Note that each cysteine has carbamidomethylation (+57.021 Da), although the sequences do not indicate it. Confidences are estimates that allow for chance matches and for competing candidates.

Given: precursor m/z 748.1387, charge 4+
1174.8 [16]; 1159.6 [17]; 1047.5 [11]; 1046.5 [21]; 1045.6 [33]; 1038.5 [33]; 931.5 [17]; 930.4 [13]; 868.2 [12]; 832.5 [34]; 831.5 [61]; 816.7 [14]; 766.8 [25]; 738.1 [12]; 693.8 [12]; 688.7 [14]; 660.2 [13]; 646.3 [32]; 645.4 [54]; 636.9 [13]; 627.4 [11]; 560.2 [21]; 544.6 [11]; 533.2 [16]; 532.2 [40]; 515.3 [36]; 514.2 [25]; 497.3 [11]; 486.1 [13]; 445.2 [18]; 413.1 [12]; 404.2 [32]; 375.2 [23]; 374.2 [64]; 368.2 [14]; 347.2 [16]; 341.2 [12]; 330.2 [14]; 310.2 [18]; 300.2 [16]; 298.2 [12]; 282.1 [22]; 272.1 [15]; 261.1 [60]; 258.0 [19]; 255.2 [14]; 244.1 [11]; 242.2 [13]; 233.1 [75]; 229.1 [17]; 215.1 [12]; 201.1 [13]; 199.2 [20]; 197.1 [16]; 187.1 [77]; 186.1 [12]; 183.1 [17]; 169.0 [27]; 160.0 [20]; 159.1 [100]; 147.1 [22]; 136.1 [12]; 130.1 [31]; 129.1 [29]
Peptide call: M[+15.9949]LLADQGQSWKEEVVTIDVWLQGSLK, probability 99%
PTMs: oxidation on M1
Error: -0.3 ppm
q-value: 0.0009
Order taken from the database: M1-L2, Q6-E13, V15-I17, S24-L25
Peaks accounted for:
147.1	y1
159.1	immonium W
233.1	a2
242.2	y2-H2O
261.1	b2
330.2	y3-NH3
347.2	y3
374.2	b3
375.2	b3 M+1
404.2	y4
445.2	b4
514.2	y5-H2O
532.2	y5
533.2	y5 M+1
560.2	b5
645.4	y6
766.8	b13++
816.7	b14++
831.5	y7
832.5	y7 M+1
930.4	y8
1045.6	y9
1046.5	y9 M+1

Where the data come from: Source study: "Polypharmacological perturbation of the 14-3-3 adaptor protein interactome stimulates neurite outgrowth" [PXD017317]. The sample was taken from Rattus norvegicus. Conditions of this sample: material: cortical neuron lysate; time: 7 days in vitro; extract: GST-14-3-3 epsilon pull-down. The peptides come from proteins digested with trypsin. Analysis was carried out on Orbitrap Fusion. Fragments were measured at unit resolution, so match them within 0.5 m/z.